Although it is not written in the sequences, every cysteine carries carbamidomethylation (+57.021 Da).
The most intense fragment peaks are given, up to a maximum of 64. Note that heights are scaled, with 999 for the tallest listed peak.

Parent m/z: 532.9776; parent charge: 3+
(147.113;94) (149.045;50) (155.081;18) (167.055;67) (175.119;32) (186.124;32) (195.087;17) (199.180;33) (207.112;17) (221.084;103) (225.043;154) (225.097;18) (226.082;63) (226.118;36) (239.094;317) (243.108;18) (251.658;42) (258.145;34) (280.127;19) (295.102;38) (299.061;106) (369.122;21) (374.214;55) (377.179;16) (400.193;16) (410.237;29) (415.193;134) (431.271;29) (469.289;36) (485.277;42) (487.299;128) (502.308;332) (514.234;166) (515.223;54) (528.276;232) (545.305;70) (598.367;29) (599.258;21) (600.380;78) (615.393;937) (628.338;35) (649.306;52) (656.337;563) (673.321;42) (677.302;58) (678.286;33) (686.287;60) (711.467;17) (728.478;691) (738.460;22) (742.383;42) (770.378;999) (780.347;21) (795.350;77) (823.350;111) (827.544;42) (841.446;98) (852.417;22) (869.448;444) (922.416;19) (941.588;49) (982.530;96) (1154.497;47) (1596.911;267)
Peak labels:
| m/z | ion |
|---|---|
| 147.113 | y_1 +K |
| 431.271 | y_3 +QR |
| 502.308 | y_4 +A |
| 251.658 | y_4^2 |
| 615.393 | y_5 +I |
| 728.478 | y_6 +I |
| 827.544 | y_7 +V |
| 941.588 | y_8 +N |
| 415.193 | b_3 +REE |
| 528.276 | b_4 +L |
| 656.337 | b_5 +Q |
| 770.378 | b_6 +N |
| 869.448 | b_7 +V |
| 982.530 | b_8 +I |
| 485.277 | y_4-NH3 |
| 598.367 | y_5-NH3 |
| 377.179 | b_6-NH3^2 |
| 852.417 | b_7-NH3 |
| 628.338 | a_5 |
| 742.383 | a_6 |
| 841.446 | a_7 |
| 1596.911 | precursor |
| 243.108 | internal QN |
| 469.289 | internal IAQR |
Suggested sequence: REELQNVIIAQRK
Probability: 99%
PTMs: none
Molecular formula: C68H121N23O21
Calculated mass: 1595.9107 Da
Mass error: +0.1 ppm
Intensity explained: 69%
Bond coverage: 9 of 12
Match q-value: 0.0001
Source protein: Large ribosomal subunit protein eL36 (rpl-36, P49181)
Position in protein: 89-101
Measured neutral mass: 1595.911 Da
Residues the ladder does not order: R1-E3, Q11-R12

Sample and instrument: Source organism: Caenorhabditis elegans. Sample details: material: whole worm lysate, RNA bait pulldown; time: gravid adult; medium: NGM plates with E. coli HB101. The digesting enzyme was trypsin. The peptides were measured on Q Exactive. Multiply charged fragments may be listed at their singly charged m/z, since the data were charge-deconvoluted.